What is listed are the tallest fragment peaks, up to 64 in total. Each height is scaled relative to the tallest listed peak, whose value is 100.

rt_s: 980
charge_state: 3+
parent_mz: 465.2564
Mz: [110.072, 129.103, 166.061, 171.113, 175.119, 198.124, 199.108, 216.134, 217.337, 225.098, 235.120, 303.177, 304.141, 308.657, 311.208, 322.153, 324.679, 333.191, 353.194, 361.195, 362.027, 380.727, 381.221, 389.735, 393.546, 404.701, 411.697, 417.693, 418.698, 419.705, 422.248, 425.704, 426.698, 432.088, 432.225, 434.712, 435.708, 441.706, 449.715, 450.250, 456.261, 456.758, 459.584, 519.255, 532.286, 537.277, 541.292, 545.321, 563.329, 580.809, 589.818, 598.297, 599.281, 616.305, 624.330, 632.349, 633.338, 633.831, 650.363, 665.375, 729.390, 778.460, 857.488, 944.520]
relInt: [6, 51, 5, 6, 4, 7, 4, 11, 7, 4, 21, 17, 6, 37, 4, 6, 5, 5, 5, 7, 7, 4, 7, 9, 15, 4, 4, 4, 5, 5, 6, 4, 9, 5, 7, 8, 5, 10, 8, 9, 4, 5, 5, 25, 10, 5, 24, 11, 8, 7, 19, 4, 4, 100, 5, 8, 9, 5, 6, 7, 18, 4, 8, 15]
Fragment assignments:
* 175.119 = y1
* 303.177 = y2
* 432.225 = y3
* 519.255 = y4
* 616.305 = y5
* 308.657 = y5++
* 729.390 = y6
* 857.488 = y7
* 944.520 = y8
* 541.292 = y9++
* 361.195 = y9+++
* 589.818 = y10++
* 393.546 = y10+++
* 633.338 = y11++
* 216.134 = b2
* 450.250 = b4
* 537.277 = b5
* 665.375 = b6
* 333.191 = b6++
* 778.460 = b7
* 389.735 = b7++
* 598.297 = y5-H2O
* 599.281 = y5-NH3
* 532.286 = y9-H2O++
* 580.809 = y10-H2O++
* 624.330 = y11-H2O++
* 198.124 = b2-H2O
* 199.108 = b2-NH3
* 324.679 = b6-NH3++
* 380.727 = b7-H2O++
* 381.221 = b7-NH3++
* 459.584 = precursor-NH3+++
* 225.098 = internal-HS
* 235.120 = internal-PH
* 304.141 = internal-SPH-H2O
* 322.153 = internal-SPH
* 353.194 = internal-HSK
* 563.329 = internal-PHSKL
* 110.072 = Imm-H
Ranking: {"KSPHSKLPSEQR": "99%"}
PTMs: none | Monoisotopic mass: 1392.7474 Da | Precursor mass error: +0.0 ppm | Intensity explained: 71% | Bonds covered: 11 of 11 | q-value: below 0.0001 | Protein match: Serine/threonine-protein kinase A-Raf (Araf, P04627) | Residues: 266-277 | Protein's organism: Mus musculus | Stretches of unproven order: none

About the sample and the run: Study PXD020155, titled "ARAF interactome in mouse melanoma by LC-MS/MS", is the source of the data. This one is from Mus musculus. Conditions of this sample: strain: NRAS-mutated mouse melanoma cells; material: cultured melanoma cells; medium: HAM F-12 with 10% fetal bovine serum; extract: anti-ARAF immunoprecipitation, on-bead tryptic digest. The protease used was trypsin. Setup: Q Exactive HF-X, HCD.